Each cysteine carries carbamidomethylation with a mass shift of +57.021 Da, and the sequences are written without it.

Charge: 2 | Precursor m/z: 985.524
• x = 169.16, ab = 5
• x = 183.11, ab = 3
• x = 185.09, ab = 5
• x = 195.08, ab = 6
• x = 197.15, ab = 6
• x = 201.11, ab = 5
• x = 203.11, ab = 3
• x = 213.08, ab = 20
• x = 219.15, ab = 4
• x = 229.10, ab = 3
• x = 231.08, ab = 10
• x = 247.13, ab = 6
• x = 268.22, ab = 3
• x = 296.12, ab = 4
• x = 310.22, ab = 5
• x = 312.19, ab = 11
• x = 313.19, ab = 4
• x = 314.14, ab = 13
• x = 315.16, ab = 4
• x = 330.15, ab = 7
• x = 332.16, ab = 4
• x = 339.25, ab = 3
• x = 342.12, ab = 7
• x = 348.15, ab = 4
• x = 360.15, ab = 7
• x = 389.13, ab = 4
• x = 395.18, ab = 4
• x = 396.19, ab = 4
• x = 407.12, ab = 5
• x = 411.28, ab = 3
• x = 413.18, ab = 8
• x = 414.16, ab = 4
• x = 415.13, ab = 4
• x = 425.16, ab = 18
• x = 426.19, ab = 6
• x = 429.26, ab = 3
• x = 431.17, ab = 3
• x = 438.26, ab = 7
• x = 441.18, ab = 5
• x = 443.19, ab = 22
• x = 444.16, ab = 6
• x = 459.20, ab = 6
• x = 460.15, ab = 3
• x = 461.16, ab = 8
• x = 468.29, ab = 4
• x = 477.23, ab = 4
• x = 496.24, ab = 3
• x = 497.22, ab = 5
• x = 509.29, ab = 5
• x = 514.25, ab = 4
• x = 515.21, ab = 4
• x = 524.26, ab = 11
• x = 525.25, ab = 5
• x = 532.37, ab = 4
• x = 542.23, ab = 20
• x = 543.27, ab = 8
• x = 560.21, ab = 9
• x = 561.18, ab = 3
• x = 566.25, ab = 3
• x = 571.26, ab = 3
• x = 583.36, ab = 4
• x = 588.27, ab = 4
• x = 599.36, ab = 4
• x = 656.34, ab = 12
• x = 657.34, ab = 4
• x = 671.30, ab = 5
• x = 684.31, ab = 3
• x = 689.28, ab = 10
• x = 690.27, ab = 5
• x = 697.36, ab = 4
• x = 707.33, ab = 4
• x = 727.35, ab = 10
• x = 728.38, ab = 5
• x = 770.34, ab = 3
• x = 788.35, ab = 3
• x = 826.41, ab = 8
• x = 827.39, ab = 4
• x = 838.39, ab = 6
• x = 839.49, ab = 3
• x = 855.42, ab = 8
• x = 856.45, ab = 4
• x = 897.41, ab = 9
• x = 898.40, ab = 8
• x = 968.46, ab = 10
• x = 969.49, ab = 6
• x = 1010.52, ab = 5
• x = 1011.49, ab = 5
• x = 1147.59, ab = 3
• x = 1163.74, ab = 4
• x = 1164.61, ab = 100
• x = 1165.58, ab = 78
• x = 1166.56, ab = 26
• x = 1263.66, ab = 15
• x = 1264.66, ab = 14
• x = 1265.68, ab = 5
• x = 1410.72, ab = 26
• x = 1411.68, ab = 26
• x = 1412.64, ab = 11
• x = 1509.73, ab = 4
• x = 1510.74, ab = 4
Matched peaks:
203.11 → a(2)
213.08 → b(2)-H2O
231.08 → b(2)
268.22 → y(2)
332.16 → a(3)
339.25 → y(3)
342.12 → b(3)-H2O
360.15 → b(3)
443.19 → b(4)-H2O
461.16 → b(4)
468.29 → y(4)
542.23 → b(5)-H2O
543.27 → b(5)-H2O 13C
560.21 → b(5)
561.18 → b(5) 13C
599.36 → y(5)
656.34 → y(6)
657.34 → y(6) 13C
689.28 → b(6)-H2O
707.33 → b(6)
727.35 → y(7)
728.38 → y(7) 13C
788.35 → b(7)-H2O
838.39 → y(8)-NH3
839.49 → y(8)-NH3 13C
855.42 → y(8)
856.45 → y(8) 13C
968.46 → y(9)
969.49 → y(9) 13C
1147.59 → y(11)-NH3
1164.61 → y(11)
1165.58 → y(11) 13C
1263.66 → y(12)
1264.66 → y(12) 13C
1410.72 → y(13)
1411.68 → y(13) 13C
1509.73 → y(14)
1510.74 → y(14) 13C
Call: ETETVFVPVIQAGMEALK[Label:13C(6)15N(2)], confident
Elemental formula: C82[13C]6H144N18[15N]2O28S
Calculated mass: 1969.0322 Da
Matched intensity: 58%
Bond coverage: 14 of 17
Protein match: Protein transport protein Sec24C (SEC24C, P53992)
Protein positions: 614-631
Species: Homo sapiens

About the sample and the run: The sample comes from Homo sapiens. Acquisition instrument: Orbitrap Fusion. MS2 resolution: low (0.5 m/z tolerance).